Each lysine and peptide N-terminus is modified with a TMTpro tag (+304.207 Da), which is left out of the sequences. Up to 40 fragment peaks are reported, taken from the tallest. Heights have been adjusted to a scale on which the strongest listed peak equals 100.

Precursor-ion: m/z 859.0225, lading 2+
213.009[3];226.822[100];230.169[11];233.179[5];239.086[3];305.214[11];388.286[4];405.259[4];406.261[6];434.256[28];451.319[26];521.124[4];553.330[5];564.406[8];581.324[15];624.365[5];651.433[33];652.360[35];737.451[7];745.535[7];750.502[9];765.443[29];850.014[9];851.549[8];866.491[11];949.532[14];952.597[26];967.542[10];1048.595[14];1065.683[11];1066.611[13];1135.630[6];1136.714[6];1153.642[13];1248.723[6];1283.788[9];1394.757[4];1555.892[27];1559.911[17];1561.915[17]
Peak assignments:
whole tag: 305.214
a1: 406.261
b1: 434.256
y1: 451.319
a2: 553.330
y2: 564.406
b2: 581.324
a3: 624.365
y3: 651.433
b3: 652.360
a4: 737.451
y4: 750.502
b4: 765.443
precursor-18^2+: 850.014
y5: 851.549
b5: 866.491
b6-18: 949.532
y6: 952.597
b6: 967.542
b7-18: 1048.595
y7: 1065.683
b7: 1066.611
b8-18: 1135.630
y8: 1136.714
b8: 1153.642
b9-18: 1248.723
y9: 1283.788
Suggested sequence: EFAITTVSLK (confident)
Chemical formula: C67[13C]14H135N13[15N]4O22; Theoretical neutral mass: 1716.0319 Da; Intensity explained: 64%; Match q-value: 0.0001

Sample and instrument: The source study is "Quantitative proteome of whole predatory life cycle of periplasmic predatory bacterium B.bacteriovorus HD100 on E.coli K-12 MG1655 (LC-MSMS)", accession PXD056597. Source organism: Bdellovibrio bacteriovorus HD100. Sample conditions: strain: HD100 and K-12 MG1655; material: cell pellet; genotype: wild type; medium: Ca/HEPES buffer. Proteins were subjected to digestion with trypsin. The experiment used Orbitrap Fusion Lumos as its mass spectrometer.